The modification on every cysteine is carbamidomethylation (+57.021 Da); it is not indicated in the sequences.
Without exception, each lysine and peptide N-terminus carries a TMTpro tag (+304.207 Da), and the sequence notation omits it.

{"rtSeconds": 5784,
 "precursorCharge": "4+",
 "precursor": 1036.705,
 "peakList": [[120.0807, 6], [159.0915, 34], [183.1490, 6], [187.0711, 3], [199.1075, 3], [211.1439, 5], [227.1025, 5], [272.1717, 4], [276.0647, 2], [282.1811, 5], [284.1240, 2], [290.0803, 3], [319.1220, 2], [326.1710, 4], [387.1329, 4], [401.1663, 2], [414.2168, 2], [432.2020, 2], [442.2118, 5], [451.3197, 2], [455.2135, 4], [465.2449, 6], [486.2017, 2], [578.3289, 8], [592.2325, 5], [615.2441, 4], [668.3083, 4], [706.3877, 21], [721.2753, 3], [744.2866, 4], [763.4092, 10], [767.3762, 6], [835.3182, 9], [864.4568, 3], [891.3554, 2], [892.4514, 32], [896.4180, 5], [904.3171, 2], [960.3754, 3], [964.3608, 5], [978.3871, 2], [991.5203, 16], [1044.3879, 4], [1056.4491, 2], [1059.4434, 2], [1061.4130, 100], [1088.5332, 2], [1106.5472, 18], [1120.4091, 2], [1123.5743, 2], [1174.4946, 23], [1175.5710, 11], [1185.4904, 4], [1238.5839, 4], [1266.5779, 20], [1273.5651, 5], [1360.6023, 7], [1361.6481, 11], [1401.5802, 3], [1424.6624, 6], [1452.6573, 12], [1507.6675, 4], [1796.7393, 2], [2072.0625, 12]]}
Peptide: CLQGEVDCWPLACPEVECEFSVLPENECCPR
Reliability: confident, 99%
Monoisotopic mass: 4142.7935 Da; Neutral mass: 4142.791 Da; Order not fixed by the main ion series: P10-E17, C18-E19, P30-R31
Fragment matches: 272.17 is y2; 432.20 is y3; 592.23 is y4; 721.28 is y5; 835.32 is y6; 964.36 is y7; 1061.41 is y8; 1174.49 is y9; 1273.57 is y10; 1360.60 is y11; 1507.67 is y12; 1796.74 is y14; 465.24 is b1; 578.33 is b2; 706.39 is b3; 763.41 is b4; 892.45 is b5; 991.52 is b6; 1106.55 is b7; 1266.58 is b8; 1452.66 is b9; 1044.39 is y8-NH3; 1088.53 is b7-H2O; 864.46 is a5; 1238.58 is a8; 1424.66 is a9; 183.15 is int. PL-CO; 187.07 is int. GE; 199.11 is int. PE-CO; 211.14 is int. PL; 227.10 is int. PE; 276.06 is int. DC; 282.18 is int. PLA; 290.08 is int. EC; 326.17 is int. PEV; 387.13 is int. CPE; 401.17 is int. GEVD; 442.21 is int. PLAC; 455.21 is int. PEVE; 486.20 is int. CPEV; 615.24 is int. PEVEC; 668.31 is int. PLACPE; 744.29 is int. PEVECE; 120.08 is imm(F); 159.09 is imm(W)

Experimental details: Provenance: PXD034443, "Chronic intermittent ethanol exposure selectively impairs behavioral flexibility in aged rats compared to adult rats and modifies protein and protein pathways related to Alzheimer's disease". Species: Rattus norvegicus. The sample: material: hippocampus; time: aged (70 weeks old at start); tmt mix: ethanol gavage and water gavage rats; fraction: 14. The digestion used trypsin. MS used: Q Exactive HF.